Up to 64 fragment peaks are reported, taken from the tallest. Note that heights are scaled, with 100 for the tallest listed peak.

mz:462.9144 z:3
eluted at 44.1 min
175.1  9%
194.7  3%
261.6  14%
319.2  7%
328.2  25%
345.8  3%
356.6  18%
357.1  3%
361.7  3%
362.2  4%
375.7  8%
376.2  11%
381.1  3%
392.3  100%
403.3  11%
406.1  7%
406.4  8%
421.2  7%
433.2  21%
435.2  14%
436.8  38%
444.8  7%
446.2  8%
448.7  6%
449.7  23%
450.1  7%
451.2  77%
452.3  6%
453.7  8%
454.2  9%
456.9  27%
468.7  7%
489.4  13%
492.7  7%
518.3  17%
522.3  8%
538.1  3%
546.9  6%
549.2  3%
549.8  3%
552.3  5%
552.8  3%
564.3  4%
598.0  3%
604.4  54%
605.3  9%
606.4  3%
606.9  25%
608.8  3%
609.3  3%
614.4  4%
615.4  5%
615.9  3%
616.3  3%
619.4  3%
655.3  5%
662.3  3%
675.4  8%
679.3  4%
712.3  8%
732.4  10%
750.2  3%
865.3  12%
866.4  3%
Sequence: [TMTpro]-AIDAGHDLDR
Probability: 0.80
Other contenders: [TMTpro]-ALDAGHDLDR, probability 0.20
Precursor neutral mass: 1385.721 Da
Peak assignments (first sequence): {"175.1": "y1", "328.2": "y5 2+", "356.6": "y6 2+", "376.2": "b1", "392.3": "y7 2+", "403.3": "y3", "435.2": "b6 2+", "449.7": "y8 2+", "456.9": "parent-H2O 3+", "489.4": "b2", "518.3": "y4", "604.4": "b3", "605.3": "b3 iso1", "606.9": "b9 2+", "655.3": "y5", "675.4": "b4", "712.3": "y6", "732.4": "b5"}

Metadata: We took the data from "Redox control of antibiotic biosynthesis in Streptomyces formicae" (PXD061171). Sample species: Streptomyces formicae. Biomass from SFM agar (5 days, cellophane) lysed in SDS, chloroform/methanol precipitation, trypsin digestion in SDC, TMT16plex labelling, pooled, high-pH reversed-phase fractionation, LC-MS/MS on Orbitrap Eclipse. Recorded for this sample: material: whole-cell biomass; medium: SFM agar; time: 5 days growth. The protein sample was treated with trypsin for digestion. Instrument = Orbitrap Eclipse; fragmentation = CID. Fragment m/z values are accurate only to about 0.5.